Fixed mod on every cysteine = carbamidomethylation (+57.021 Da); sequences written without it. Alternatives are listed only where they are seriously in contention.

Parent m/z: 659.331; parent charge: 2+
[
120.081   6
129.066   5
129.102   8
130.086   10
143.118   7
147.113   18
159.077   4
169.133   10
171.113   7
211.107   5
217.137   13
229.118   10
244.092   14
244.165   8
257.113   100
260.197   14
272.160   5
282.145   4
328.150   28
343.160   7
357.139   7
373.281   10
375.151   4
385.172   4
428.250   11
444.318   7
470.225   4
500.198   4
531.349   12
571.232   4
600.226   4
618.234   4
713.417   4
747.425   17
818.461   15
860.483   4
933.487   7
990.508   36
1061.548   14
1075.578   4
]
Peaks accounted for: 129.066 internal AG, 129.102 y1-18, 130.086 y1-17, 143.118 internal VA-28, 147.113 y1, 159.077 internal AS, 171.113 internal VA, 229.118 a2, 244.092 internal AGD, 257.113 b2, 260.197 y2, 272.160 internal SAL, 328.150 b3, 343.160 internal VAGD, 373.281 y3, 375.151 internal ASES, 385.172 b4, 444.318 y4, 500.198 b5, 531.349 y5, 571.232 b6, 747.425 y7, 818.461 y8, 933.487 y9, 990.508 y10, 1061.548 y11
Proposed sequence: (+42.01)-DVAGDASESALLK, probability 99%
Molecular formula: C55H92N14O23 | Calculated mass: 1316.6460 Da | Protein match: Sodium/potassium-transporting ATPase subunit alpha-3 (ATP1A3, P13637) | Position in protein: 436-448 | Taxon: Homo sapiens | Measured neutral mass: 1316.647 Da

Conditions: Sample from Homo sapiens. Conditions of this sample: run type: fraction series; material: post-mortem brain tissue; clinical group: dementia; fraction: ERLIC fraction 16. The peptides result from digestion with trypsin. Fragmented by HCD.